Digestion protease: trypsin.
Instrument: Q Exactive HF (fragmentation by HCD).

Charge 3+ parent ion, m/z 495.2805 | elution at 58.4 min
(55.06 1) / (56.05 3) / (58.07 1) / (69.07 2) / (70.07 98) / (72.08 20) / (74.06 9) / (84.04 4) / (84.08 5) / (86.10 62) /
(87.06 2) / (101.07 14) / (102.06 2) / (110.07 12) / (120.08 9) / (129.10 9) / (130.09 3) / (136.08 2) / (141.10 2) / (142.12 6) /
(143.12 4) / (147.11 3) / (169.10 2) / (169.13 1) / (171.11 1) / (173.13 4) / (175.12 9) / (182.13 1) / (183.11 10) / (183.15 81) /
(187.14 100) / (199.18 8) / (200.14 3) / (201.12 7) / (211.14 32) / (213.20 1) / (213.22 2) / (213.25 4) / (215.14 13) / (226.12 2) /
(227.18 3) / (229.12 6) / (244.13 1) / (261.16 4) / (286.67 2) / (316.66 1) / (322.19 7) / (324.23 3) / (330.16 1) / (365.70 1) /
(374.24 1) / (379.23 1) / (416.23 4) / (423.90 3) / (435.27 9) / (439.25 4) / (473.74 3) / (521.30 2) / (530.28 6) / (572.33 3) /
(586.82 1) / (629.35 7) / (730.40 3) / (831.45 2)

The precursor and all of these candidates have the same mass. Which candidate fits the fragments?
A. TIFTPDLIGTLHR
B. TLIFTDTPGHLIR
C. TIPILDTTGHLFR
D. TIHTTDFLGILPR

Selected: C, TIPILDTTGHLFR.

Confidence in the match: almost certain
Assignments:
m/z 175.12: y1
m/z 322.19: y2
m/z 435.27: y3
m/z 572.33: y4
m/z 286.67: y4++
m/z 629.35: y5
m/z 730.40: y6
m/z 365.70: y6++
m/z 831.45: y7
m/z 416.23: y7++
m/z 473.74: y8++
m/z 530.28: y9++
m/z 586.82: y10++
m/z 423.90: y11+++
m/z 215.14: b2
m/z 74.06: a1
m/z 187.14: a2
m/z 183.15: internal IP-CO
m/z 199.18: internal IL-CO
m/z 201.12: internal LD-CO
m/z 211.14: internal IP
m/z 227.18: internal IL
m/z 229.12: internal LD
m/z 324.23: internal IPI
m/z 330.16: internal LDT
m/z 439.25: internal PILD
m/z 70.07: imm(P)
m/z 86.10: imm(L/I)
m/z 110.07: imm(H)
m/z 120.08: imm(F)